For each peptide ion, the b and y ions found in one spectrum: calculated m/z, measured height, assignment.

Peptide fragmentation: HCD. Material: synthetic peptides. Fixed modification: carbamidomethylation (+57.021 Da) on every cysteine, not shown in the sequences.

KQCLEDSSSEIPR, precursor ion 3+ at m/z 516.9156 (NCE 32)
136.589 27 = y2++ / 175.119 127 = y1 / 193.132 10 = y3++ / 209.099 10 = b3++ / 257.161 49 = b2 / 257.653 6 = y4++ /
265.641 11 = b4++ / 272.172 613 = y2 / 301.169 67 = y5++ / 330.163 59 = b5++ / 344.685 28 = y6++ / 385.256 592 = y3 /
387.676 56 = b6++ / 417.191 200 = b3 / 431.192 40 = b7++ / 510.236 5 = y9++ / 514.298 605 = y4 / 530.276 323 = b4 /
601.330 999 = y5 / 659.318 234 = b5 / 688.362 433 = y6 / 774.345 360 = b6 / 775.394 191 = y7 / 861.377 98 = b7 /
890.421 144 = y8 / 948.409 50 = b8 / 1019.464 14 = y9 / 1035.441 16 = b9 / 1164.484 37 = b10

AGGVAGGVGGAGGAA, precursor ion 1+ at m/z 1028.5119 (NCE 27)
285.156 173 = b4 / 356.193 239 = b5 / 403.194 142 = y6 / 413.214 169 = b6 / 460.215 917 = y7 / 470.236 707 = b7 /
559.283 283 = y8 / 569.304 889 = b8 / 616.305 396 = y9 / 626.326 196 = b9 / 673.326 999 = y10 / 683.347 331 = b10 /
754.384 781 = b11 / 811.406 538 = b12 / 868.427 378 = b13 / 939.464 712 = b14

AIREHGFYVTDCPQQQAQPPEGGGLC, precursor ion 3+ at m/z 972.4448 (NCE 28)
179.048 489 = y1 / 292.133 76 = y2 / 341.230 14 = b3 / 349.154 20 = y3 / 406.175 15 = y4 / 406.214 26 = b7++ /
463.197 43 = y5 / 470.272 16 = b4 / 487.746 79 = b8++ / 537.280 44 = b9++ / 587.804 22 = b10++ / 607.331 60 = b5 /
645.317 55 = b11++ / 689.292 95 = y7 / 725.333 73 = b12++ / 773.859 20 = b13++ / 786.345 999 = y8 / 811.421 85 = b7 /
837.888 68 = b14++ / 901.918 112 = b15++ / 914.404 28 = y9 / 965.947 162 = b16++ / 974.484 75 = b8 / 1001.465 147 = b17++ /
1065.495 381 = b18++ / 1073.553 104 = b9 / 1114.021 18 = b19++ / 1255.579 19 = b22++ / 1289.627 147 = b11 / 1312.601 50 = b24++ /
1369.616 27 = y13 / 1449.658 60 = b12 / 1466.669 13 = y14 / 1674.769 21 = b14

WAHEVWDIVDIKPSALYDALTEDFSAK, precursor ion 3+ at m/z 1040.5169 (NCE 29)
147.113 98 = y1 / 218.150 69 = y2 / 305.182 147 = y3 / 395.183 484 = b3 / 452.250 245 = y4 / 462.704 55 = b7++ /
519.246 137 = b8++ / 524.225 471 = b4 / 567.277 113 = y5 / 568.780 56 = b9++ / 623.294 595 = b5 / 626.293 199 = b10++ /
696.320 93 = y6 / 797.368 267 = y7 / 809.373 190 = b6 / 814.396 409 = y15++ / 874.444 40 = b15++ / 878.444 389 = y16++ /
910.452 164 = y8 / 924.400 313 = b7 / 930.986 51 = b16++ / 934.986 313 = y17++ / 981.489 279 = y9 / 992.499 89 = y18++ /
1012.517 77 = b17++ / 1037.484 351 = b8 / 1042.033 49 = y19++ / 1070.031 56 = b18++ / 1096.516 284 = y10 / 1098.575 96 = y20++ /
1105.549 99 = b19++ / 1136.552 252 = b9 / 1156.089 106 = y21++ / 1249.129 260 = y22++ / 1251.579 544 = b10 / 1259.579 305 = y11 /
1298.663 196 = y23++ / 1363.184 150 = y24++ / 1364.663 425 = b11 / 1372.663 192 = y12 / 1443.700 84 = y13 / 1530.732 64 = y14 /
1627.785 999 = y15 / 1755.880 84 = y16

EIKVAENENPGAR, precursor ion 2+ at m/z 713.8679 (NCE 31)
175.119 53 = y1 / 243.134 41 = b2 / 246.156 11 = y2 / 303.178 21 = y3 / 371.229 84 = b3 / 400.230 207 = y4 /
470.297 231 = b4 / 514.273 143 = y5 / 528.757 6 = y10++ / 541.334 59 = b5 / 592.805 593 = y11++ / 643.316 87 = y6 /
649.347 94 = y12++ / 670.377 17 = b6 / 757.359 243 = y7 / 784.420 8 = b7 / 886.401 292 = y8 / 957.438 999 = y9 /
1027.505 18 = b9 / 1056.507 550 = y10 / 1124.558 3 = b10 / 1184.602 99 = y11 / 1252.617 4 = b12

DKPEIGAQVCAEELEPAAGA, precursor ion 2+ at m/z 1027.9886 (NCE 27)
147.076 7 = y2 / 218.114 55 = y3 / 244.129 44 = b2 / 289.151 31 = y4 / 386.203 999 = y5 / 470.225 14 = b4 /
515.246 69 = y6 / 583.309 38 = b5 / 628.330 7 = y7 / 640.330 10 = b6 / 649.806 18 = b12++ / 711.367 31 = b7 /
714.327 86 = b13++ / 757.373 15 = y8 / 770.869 55 = b14++ / 835.391 84 = b15++ / 839.426 53 = b8 / 883.917 46 = b16++ /
886.415 10 = y9 / 919.435 54 = b17++ / 938.494 100 = b9 / 954.954 53 = b18++ / 957.452 8 = y10 / 983.465 30 = b19++ /
1098.525 38 = b10 / 1169.562 27 = b11 / 1298.604 37 = b12 / 1427.647 38 = b13 / 1540.731 20 = b14 / 1669.774 24 = b15

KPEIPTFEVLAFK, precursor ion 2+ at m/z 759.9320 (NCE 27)
147.113 104 = y1 / 226.155 239 = b2 / 294.181 239 = y2 / 355.198 91 = b3 / 365.218 144 = y3 / 468.282 576 = b4 /
471.750 27 = b8++ / 478.302 72 = y4 / 521.284 91 = b9++ / 526.295 40 = y9++ / 565.334 13 = b5 / 577.371 62 = y5 /
577.826 67 = b10++ / 582.837 37 = y10++ / 613.345 69 = b11++ / 666.382 13 = b6 / 686.879 23 = b12++ / 695.884 331 = y12++ /
706.413 22 = y6 / 813.451 11 = b7 / 853.482 21 = y7 / 942.493 67 = b8 / 954.529 29 = y8 / 1041.562 101 = b9 /
1051.582 999 = y9 / 1154.646 93 = b10 / 1164.666 133 = y10 / 1225.683 167 = b11 / 1293.709 193 = y11 / 1372.751 87 = b12 /
1390.762 225 = y12

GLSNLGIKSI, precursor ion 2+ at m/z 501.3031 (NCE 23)
132.102 139 = y1 / 171.113 359 = b2 / 219.134 379 = y2 / 258.145 132 = b3 / 315.713 10 = y6++ / 347.229 551 = y3 /
372.188 135 = b4 / 372.734 17 = y7++ / 392.240 15 = b8++ / 416.250 237 = y8++ / 435.756 66 = b9++ / 460.313 107 = y4 /
472.792 37 = y9++ / 485.272 307 = b5 / 517.334 999 = y5 / 542.293 52 = b6 / 630.419 251 = y6 / 655.377 137 = b7 /
744.461 185 = y7 / 783.472 76 = b8 / 831.493 584 = y8 / 870.504 142 = b9

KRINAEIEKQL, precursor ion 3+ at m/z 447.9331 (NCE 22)
132.102 211 = y1 / 256.669 39 = b4++ / 260.160 183 = y2 / 292.187 91 = b5++ / 315.695 190 = y5++ / 356.709 608 = b6++ /
388.255 163 = y3 / 398.287 25 = b3 / 413.251 338 = b7++ / 415.735 19 = y7++ / 477.772 213 = b8++ / 512.330 69 = b4 /
517.298 531 = y4 / 541.819 999 = b9++ / 583.367 62 = b5 / 605.849 472 = b10++ / 607.349 110 = y10++ / 630.382 674 = y5 /
712.410 210 = b6 / 759.425 125 = y6 / 825.494 61 = b7 / 830.462 32 = y7 / 954.537 140 = b8

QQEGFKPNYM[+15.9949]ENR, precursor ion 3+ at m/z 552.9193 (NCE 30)
175.119 88 = y1 / 257.124 92 = b2 / 289.162 308 = y2 / 364.655 80 = y5++ / 418.204 289 = y3 / 470.203 523 = y7++ /
534.251 746 = y8++ / 565.240 285 = y4 / 607.785 93 = y9++ / 636.296 677 = y10++ / 700.817 679 = y11++ / 728.303 202 = y5 /
764.846 44 = y12++ / 842.346 141 = y6 / 939.399 999 = y7 / 1067.494 19 = y8

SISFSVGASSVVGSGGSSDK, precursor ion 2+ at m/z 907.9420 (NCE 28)
147.113 14 = y1 / 201.123 127 = b2 / 262.140 14 = y2 / 288.155 95 = b3 / 349.172 25 = y3 / 435.224 10 = b4 /
436.204 29 = y4 / 490.238 31 = y11++ / 493.225 39 = y5 / 522.256 45 = b5 / 550.247 115 = y6 / 621.324 13 = b6 /
637.279 113 = y7 / 678.346 12 = b7 / 690.834 16 = y16++ / 694.300 512 = y8 / 749.383 9 = b8 / 764.368 46 = y17++ /
793.369 350 = y9 / 807.884 32 = y18++ / 836.415 16 = b9 / 864.426 10 = y19++ / 892.437 140 = y10 / 979.469 255 = y11 /
1066.501 469 = y12 / 1121.584 9 = b12 / 1137.538 238 = y13 / 1194.560 999 = y14 / 1293.628 199 = y15 / 1380.660 228 = y16 /
1527.729 27 = y17 / 1614.761 26 = y18

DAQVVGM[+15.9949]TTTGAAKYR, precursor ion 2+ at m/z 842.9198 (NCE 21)
175.119 60 = y1 / 315.130 290 = b3 / 338.182 102 = y2 / 414.198 780 = b4 / 466.277 79 = y3 / 513.267 579 = b5 /
537.314 94 = y4 / 586.790 112 = y11++ / 636.324 246 = y12++ / 665.373 97 = y6 / 685.858 257 = y13++ / 717.324 71 = b7 /
749.888 260 = y14++ / 766.421 79 = y7 / 785.406 756 = y15++ / 867.468 68 = y8 / 968.516 204 = y9 / 1172.573 999 = y11 /
1271.641 381 = y12

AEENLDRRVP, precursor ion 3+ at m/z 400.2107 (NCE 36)
116.071 398 = y1 / 264.174 999 = y4++ / 321.688 131 = y5++ / 435.251 270 = y7++ / 499.773 684 = y8++ / 527.341 88 = y4 /
564.294 370 = y9++

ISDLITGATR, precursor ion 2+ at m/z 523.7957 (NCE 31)
175.119 41 = y1 / 201.123 258 = b2 / 276.167 23 = y2 / 316.150 562 = b3 / 347.204 22 = y3 / 404.225 267 = y4 /
429.234 284 = b4 / 505.273 999 = y5 / 542.318 42 = b5 / 618.357 710 = y6 / 643.366 8 = b6 / 731.441 271 = y7 /
846.468 632 = y8 / 933.500 678 = y9